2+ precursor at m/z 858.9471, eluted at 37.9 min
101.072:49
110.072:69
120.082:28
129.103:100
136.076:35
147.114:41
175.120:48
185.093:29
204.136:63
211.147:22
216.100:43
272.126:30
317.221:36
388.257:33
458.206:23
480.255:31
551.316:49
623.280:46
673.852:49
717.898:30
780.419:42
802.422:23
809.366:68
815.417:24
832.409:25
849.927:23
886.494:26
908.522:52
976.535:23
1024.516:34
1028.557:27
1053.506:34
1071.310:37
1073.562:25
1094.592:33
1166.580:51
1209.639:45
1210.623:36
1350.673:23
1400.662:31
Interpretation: VGDVHDWPFIYALGK [very high]
PTMs: none
Explained intensity: 57%
Bond coverage: 10 of 14
Species: Acididesulfobacillus acetoxydans
Residues whose order the peaks leave open: V1-D3, P8-I10
Assignments:
  110.072 imm(H)
  120.082 imm(F)
  129.103 a2
  136.076 imm(Y)
  147.114 y1
  204.136 y2
  272.126 b3
  317.221 y3
  388.257 y4
  551.316 y5
  623.280 b6
  673.852 y11^2
  809.366 b7
  849.927 parent-H2O^2
  908.522 y8
  1094.592 y9
  1166.580 b10
  1209.639 y10
  1400.662 b12

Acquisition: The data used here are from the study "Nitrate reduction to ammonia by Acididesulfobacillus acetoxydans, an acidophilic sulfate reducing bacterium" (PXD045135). The origin of the sample is Acididesulfobacillus acetoxydans. Sample conditions: strain: DSM 29876; material: cells; medium: anoxic basal medium with glycerol and yeast extract; time: mid-exponential phase; treatment: sulfate as electron acceptor (20 mM sulfate). Digest: trypsin. Instrument used: Orbitrap Exploris 480. Fragmentation used: HCD.